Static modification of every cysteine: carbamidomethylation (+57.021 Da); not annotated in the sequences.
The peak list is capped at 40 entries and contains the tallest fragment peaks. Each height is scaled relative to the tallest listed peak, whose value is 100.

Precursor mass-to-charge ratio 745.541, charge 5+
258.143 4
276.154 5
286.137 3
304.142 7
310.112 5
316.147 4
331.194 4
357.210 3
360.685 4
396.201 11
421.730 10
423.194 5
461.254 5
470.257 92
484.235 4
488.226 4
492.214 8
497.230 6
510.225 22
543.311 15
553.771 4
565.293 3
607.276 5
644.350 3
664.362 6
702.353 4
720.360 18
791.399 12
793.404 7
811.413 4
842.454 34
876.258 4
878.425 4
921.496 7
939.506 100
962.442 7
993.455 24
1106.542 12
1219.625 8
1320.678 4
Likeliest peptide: GHDLSPLASDILTNTS[Phospho]GSMDEGDDYLPPTTPAVEK - 0.25; or GHDLSPLASDILTNTSGS[Phospho]MDEGDDYLPPTTPAVEK - 0.25; or GHDLSPLASDILTNTSGSMDEGDDY[Phospho]LPPTTPAVEK - 0.20; or GHDLSPLASDILTNT[Phospho]SGSMDEGDDYLPPTTPAVEK - 0.15
Localization is not certain.
From protein: Microtubule-associated protein 2 (Map2, P15146) | Neutral mass: 3722.669 Da
Labelled peaks for the leading candidate:
- 276.154: y2
- 543.311: y5
- 644.350: y6
- 842.454: y8
- 421.730: y8^2
- 939.506: y9
- 470.257: y9^2
- 310.112: b3
- 423.194: b4
- 510.225: b5
- 607.276: b6
- 304.142: b6^2
- 720.360: b7
- 360.685: b7^2
- 791.399: b8
- 396.201: b8^2
- 878.425: b9
- 993.455: b10
- 497.230: b10^2
- 1106.542: b11
- 553.771: b11^2
- 1219.625: b12
- 1320.678: b13
- 258.143: y2-18
- 357.210: y3-18
- 921.496: y9-18
- 461.254: y9-18^2
- 492.214: b5-18
- 702.353: b7-18
- 488.226: b10-18^2
- 316.147: int DLS
- 484.235: int PLASD
- 565.293: int PPTTPA

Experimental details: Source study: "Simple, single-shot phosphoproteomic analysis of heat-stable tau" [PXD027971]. The study covers Macaca mulatta and Rattus norvegicus. Proteins were cut into peptides with trypsin. Acquired on Q Exactive.